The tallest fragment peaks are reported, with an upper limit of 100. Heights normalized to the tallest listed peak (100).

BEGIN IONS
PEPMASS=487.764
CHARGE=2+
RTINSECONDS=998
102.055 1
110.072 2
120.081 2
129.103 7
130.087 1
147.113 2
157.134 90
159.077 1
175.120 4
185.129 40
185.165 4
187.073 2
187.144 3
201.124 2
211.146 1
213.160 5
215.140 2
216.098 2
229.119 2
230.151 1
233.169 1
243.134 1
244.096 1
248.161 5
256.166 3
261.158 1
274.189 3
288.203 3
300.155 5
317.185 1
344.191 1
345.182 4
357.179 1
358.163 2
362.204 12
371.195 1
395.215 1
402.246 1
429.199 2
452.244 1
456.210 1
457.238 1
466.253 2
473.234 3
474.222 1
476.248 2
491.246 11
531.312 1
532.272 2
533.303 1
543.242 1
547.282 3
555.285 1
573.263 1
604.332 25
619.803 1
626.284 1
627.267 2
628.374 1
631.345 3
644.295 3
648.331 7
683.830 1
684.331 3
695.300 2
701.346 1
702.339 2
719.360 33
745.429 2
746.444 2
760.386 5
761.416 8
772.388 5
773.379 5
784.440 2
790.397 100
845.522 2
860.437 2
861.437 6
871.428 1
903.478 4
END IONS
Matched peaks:
- 147.113: y1 +K
- 248.161: y2 +T
- 362.204: y3 +N
- 491.246: y4 +E
- 604.332: y5 +L
- 719.360: y6 +D
- 790.397: y7 +A
- 903.478: y8 +L
- 452.244: y8 2+
- 185.129: b2 +AL
- 256.166: b3 +A
- 371.195: b4 +D
- 129.103: y1-H2O
- 130.087: y1-NH3
- 230.151: y2-H2O
- 344.191: y3-H2O
- 345.182: y3-NH3
- 473.234: y4-H2O
- 474.222: y4-NH3
- 701.346: y6-H2O
- 702.339: y6-NH3
- 772.388: y7-H2O
- 157.134: a2
- 159.077: internal AD-CO
- 187.073: internal AD
- 201.124: internal DL-CO
- 215.140: internal LE-CO
- 216.098: internal NT
- 229.119: internal DL
- 243.134: internal LE
- 244.096: internal EN
- 300.155: internal LAD
- 357.179: internal LEN
- 358.163: internal DLE
- 429.199: internal ADLE
- 102.055: imm E
Best match: ALADLENTK
Confidence: very strong, 99%
Mods: none
Theoretical neutral mass: 973.5080 Da
Explained intensity: 78%
Backbone bonds with an ion: 8 of 8
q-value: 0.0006
Protein's organism: Nitratidesulfovibrio vulgaris
Measured neutral mass: 973.513 Da
Probably mixed in: VLITAATER (2+, m/z 487.29): y1 175.120, b2 213.160, y4 476.248, y5 547.282, y6 648.331, y7 761.416

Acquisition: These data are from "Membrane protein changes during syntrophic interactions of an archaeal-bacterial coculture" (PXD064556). Organisms in this study: Nitratidesulfovibrio vulgaris str. Hildenborough and Methanococcus maripaludis S2. Conditions of this sample: material: whole cells; medium: CCMA medium, anaerobic, 37 °C; time: stationary phase. The digest was prepared with trypsin. The fragmentation method was HCD, and the measurements were made on Orbitrap Exploris 480.